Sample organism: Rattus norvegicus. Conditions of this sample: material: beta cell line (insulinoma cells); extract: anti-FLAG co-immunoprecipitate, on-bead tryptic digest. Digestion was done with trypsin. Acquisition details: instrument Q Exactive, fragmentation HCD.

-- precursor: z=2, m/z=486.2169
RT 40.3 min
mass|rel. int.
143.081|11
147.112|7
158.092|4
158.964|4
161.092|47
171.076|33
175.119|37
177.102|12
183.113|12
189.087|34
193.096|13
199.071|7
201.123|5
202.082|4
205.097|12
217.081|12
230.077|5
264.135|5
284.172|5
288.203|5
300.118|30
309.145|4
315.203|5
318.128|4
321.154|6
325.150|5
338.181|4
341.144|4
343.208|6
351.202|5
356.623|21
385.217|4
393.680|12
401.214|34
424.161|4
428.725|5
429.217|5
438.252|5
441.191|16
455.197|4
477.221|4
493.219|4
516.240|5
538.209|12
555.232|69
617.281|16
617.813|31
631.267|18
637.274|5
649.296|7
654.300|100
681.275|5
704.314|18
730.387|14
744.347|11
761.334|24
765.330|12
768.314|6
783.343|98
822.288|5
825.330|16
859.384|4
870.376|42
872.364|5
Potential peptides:
* TSEVNCYR: very high, 99%
PTMs: none
Elemental formula: C39H62N12O15S
Cleavages seen: 7 of 7
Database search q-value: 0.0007
Residues the ladder does not order: none
Fragment matches:
654.300: y_5
783.343: y_6
555.232: y_4
161.092: a_2
870.376: y_7
175.119: y_1
189.087: b_2
171.076: b_2-H2O
300.118: b_3-H2O
441.191: y_3
765.330: y_6-H2O
217.081: internal SE
538.209: y_4-NH3
199.071: internal SE-H2O
321.154: y_2-NH3
637.274: y_5-NH3
158.092: y_1-NH3
424.161: y_3-NH3
318.128: b_3
338.181: y_2